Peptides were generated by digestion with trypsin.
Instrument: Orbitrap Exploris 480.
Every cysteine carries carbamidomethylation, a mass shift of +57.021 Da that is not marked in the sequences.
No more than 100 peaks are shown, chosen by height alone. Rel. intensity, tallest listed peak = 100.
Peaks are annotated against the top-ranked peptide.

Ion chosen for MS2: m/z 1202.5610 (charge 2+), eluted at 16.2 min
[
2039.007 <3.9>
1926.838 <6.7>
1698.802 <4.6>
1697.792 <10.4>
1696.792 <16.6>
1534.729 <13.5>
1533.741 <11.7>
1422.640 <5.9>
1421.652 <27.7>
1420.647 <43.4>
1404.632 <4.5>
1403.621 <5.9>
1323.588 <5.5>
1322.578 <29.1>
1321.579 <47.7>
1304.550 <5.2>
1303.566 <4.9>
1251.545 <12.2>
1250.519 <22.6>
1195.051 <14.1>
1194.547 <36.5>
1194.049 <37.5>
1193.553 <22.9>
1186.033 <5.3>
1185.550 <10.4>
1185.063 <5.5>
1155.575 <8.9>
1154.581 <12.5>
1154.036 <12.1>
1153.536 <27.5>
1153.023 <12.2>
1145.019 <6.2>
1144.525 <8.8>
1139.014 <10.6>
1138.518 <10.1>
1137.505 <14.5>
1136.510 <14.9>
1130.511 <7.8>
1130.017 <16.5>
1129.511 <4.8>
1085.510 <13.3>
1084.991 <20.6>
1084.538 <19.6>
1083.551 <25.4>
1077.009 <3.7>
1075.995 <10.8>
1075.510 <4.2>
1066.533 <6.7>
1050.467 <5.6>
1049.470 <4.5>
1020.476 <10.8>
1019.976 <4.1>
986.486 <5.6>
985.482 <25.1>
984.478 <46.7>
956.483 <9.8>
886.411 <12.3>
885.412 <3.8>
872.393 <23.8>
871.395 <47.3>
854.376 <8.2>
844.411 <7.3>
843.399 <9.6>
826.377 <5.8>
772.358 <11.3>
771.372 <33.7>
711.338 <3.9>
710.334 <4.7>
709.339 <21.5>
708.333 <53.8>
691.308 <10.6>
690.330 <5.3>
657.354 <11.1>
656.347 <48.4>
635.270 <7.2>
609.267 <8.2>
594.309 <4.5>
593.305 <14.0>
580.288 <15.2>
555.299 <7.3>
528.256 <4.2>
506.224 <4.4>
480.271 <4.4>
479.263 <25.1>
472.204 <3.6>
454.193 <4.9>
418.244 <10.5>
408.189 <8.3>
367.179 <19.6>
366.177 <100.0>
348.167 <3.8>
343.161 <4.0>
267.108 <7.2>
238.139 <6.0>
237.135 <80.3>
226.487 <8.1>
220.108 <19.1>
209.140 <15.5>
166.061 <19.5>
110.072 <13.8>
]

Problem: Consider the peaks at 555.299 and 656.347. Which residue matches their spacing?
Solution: The residue matching the gap of 101.048 is threonine (T), residue mass 101.048.

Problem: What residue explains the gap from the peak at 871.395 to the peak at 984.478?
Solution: The distance between the peaks is 113.083, which fits the residue mass of leucine or isoleucine (L/I), 113.084.

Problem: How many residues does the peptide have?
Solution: Length: 20 residues.

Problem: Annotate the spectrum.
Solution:
418.244 → y3 +RDK
555.299 → y4 +H
656.347 → y5 +T
771.372 → y6 +D
886.411 → y7 +D
1049.470 → y8 +Y
1136.510 → y9 +S
1321.579 → y11 +AN
1420.647 → y12 +V
1533.741 → y13 +I
1696.792 → y14 +Y
1019.976 → y17++ +LND
1153.023 → y19++ +HE
237.135 → b2 +VH
366.177 → b3 +E
479.263 → b4 +L
593.305 → b5 +N
708.333 → b6 +D
871.395 → b7 +Y
984.478 → b8 +I
1083.551 → b9 +V
1154.581 → b10 +A
1129.511 → b19++
1303.566 → y11-H2O
1304.550 → y11-NH3
1403.621 → y12-NH3
1075.995 → y18-NH3++
1144.525 → y19-NH3++
348.167 → b3-H2O
691.308 → b6-NH3
854.376 → b7-NH3
209.140 → a2
843.399 → a7
956.483 → a8
1193.553 → precursor-H2O++
1194.049 → precursor-NH3++
267.108 → internal-HE
343.161 → internal-LND
472.204 → internal-ELND
506.224 → internal-LNDY
110.072 → H immonium
238.139 → b2 iso1
367.179 → b3 iso1
594.309 → b5 iso1
657.354 → y5 iso1
709.339 → b6 iso1
872.393 → b7 iso1
985.482 → b8 iso1
986.486 → b8 iso2
1050.467 → y8 iso1
1137.505 → y9 iso1
1138.518 → y9 iso2
1145.019 → y19-NH3++ iso1
1155.575 → b10 iso1
1194.547 → precursor-NH3++ iso1
1195.051 → precursor-NH3++ iso2
1322.578 → y11 iso1
1323.588 → y11 iso2
1404.632 → y12-NH3 iso1
1421.652 → y12 iso1
1697.792 → y14 iso1
1698.802 → y14 iso2

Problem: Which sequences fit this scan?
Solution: VHELNDYIVANSYDDTHRDK
Probability: 99%

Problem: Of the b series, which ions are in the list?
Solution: b2, b3, b4, b5, b6, b7, b8, b9, b10 and b19.

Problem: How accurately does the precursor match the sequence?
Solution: Error -0.7 ppm vs. calculated m/z 1202.5618.

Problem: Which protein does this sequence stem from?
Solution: DNA polymerase alpha-binding protein (CTF4, Q01454), residues 173 to 192.

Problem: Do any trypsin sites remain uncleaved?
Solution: 1 (after R18).